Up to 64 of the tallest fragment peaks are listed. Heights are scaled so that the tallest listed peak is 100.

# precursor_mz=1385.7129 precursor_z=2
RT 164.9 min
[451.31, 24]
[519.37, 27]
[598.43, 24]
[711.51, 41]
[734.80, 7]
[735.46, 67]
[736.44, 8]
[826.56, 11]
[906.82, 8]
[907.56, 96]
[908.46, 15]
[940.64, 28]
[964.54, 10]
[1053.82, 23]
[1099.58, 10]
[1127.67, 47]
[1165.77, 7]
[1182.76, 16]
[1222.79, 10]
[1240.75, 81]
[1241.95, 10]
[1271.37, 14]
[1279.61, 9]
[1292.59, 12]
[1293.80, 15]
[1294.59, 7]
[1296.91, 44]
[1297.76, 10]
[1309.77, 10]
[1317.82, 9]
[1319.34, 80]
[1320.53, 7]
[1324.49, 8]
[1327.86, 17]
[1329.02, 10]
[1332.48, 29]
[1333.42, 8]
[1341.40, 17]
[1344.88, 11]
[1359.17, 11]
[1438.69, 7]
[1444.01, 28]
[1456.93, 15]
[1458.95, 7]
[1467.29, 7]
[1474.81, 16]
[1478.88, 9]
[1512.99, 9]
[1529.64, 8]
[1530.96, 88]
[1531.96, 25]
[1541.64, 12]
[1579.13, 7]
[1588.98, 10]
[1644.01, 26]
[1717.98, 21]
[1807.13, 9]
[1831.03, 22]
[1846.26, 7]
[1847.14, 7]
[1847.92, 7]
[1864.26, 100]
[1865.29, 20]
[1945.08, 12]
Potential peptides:
1. (tmtpro)-VDTDGN(deam)GYISFNELNDLFK(tmtpro): strong, 95%
Calculated mass: 2769.3994 Da | Error: +4.3 ppm | Explained intensity: 77% | Protein match: Plastin-2 (LCP1, P13796) | Protein's organism: Homo sapiens | Order not fixed by the main ion series: V1-D2, T3-D4, G5-N6
Fragment annotation: 451.31 -> y1, 519.37 -> b2, 598.43 -> y2, 711.51 -> y3, 735.46 -> b4, 736.44 -> b4 isotope, 826.56 -> y4, 907.56 -> b6, 908.46 -> b6 isotope, 940.64 -> y5, 964.54 -> b7, 1053.82 -> y6, 1099.58 -> a8, 1127.67 -> b8, 1165.77 -> y7-NH3, 1182.76 -> y7, 1222.79 -> b9-H2O, 1240.75 -> b9, 1241.95 -> b9 isotope, 1296.91 -> y8, 1297.76 -> y8 isotope, 1309.77 -> b10-H2O, 1327.86 -> b10, 1329.02 -> b10 isotope, 1444.01 -> y9, 1456.93 -> b11-H2O, 1474.81 -> b11, 1512.99 -> y10-H2O, 1530.96 -> y10, 1531.96 -> y10 isotope, 1588.98 -> b12, 1644.01 -> y11, 1717.98 -> b13, 1807.13 -> y12, 1831.03 -> b14, 1846.26 -> y13-H2O, 1864.26 -> y13, 1865.29 -> y13 isotope, 1945.08 -> b15

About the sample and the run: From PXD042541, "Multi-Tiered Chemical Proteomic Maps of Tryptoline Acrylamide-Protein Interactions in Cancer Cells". The sample material stems from Homo sapiens. Protease for the digest: trypsin. Fragmentation: CID. MS2 resolution: low (0.5 m/z tolerance).